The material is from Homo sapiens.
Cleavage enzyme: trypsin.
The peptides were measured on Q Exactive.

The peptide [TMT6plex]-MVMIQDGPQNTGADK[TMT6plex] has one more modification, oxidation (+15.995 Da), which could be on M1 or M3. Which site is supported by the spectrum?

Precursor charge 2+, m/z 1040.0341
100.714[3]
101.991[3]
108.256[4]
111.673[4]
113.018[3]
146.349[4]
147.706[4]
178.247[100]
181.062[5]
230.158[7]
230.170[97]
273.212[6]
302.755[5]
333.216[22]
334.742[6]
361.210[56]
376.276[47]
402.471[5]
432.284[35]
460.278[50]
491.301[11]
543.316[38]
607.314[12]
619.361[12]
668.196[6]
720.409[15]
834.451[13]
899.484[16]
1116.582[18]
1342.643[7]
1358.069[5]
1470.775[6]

Modification site M3, peptide [TMT6plex]-MVM[Oxidation]IQDGPQNTGADK[TMT6plex]. Judged by b1 at 361.210 and b2 at 460.278, the fit is to M3 and not to M1.

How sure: 99%
Labelled peaks:
m/z 230.170: intact tag
m/z 333.216: a1
m/z 361.210: b1
m/z 376.276: y1
m/z 432.284: a2
m/z 460.278: b2
m/z 491.301: y2
m/z 543.316: b3-CH4SO
m/z 607.314: b3
m/z 619.361: y4
m/z 834.451: y6
m/z 899.484: b6-CH4SO
m/z 1116.582: y9
m/z 1342.643: b10-NH3